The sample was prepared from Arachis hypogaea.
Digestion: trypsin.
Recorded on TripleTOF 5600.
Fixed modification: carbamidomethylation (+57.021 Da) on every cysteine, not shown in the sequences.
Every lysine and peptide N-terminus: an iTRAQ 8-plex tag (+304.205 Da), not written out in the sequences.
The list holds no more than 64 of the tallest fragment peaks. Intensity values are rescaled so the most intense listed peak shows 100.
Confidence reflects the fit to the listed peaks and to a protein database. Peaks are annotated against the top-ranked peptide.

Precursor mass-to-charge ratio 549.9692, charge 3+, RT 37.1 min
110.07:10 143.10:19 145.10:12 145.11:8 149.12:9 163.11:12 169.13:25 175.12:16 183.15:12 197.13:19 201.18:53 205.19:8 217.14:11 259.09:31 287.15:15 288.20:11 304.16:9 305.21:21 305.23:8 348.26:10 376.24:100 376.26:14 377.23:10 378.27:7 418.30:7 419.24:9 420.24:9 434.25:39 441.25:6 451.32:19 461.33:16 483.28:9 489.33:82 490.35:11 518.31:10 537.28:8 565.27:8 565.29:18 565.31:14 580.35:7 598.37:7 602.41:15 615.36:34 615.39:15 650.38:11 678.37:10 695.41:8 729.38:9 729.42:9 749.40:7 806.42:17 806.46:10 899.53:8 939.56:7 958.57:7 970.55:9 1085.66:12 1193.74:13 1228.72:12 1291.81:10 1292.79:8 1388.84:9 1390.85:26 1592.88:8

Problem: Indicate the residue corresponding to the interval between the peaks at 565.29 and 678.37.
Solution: A gap of 113.08 fits leucine or isoleucine (L/I), residue mass 113.08.

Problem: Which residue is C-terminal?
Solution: R, arginine.

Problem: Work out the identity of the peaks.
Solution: {"434.25": "b1", "615.36": "y5", "565.29": "b2", "806.42": "b5", "175.12": "y1", "288.20": "y2", "650.38": "a3", "678.37": "b3", "518.31": "y4", "729.42": "y6", "419.24": "y3", "970.55": "y9", "537.28": "a2", "899.53": "y8", "749.40": "b4", "441.25": "int. PVMI"}

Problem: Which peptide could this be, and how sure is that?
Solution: EMLAGINPVMIR
Match confidence: 99%

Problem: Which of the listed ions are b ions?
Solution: b1, b2, b3, b4 and b5.

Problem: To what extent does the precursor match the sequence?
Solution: The error is -18.0 ppm relative to the theoretical m/z of 549.9791.

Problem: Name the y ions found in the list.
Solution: y1, y2, y3, y4, y5, y6, y8 and y9.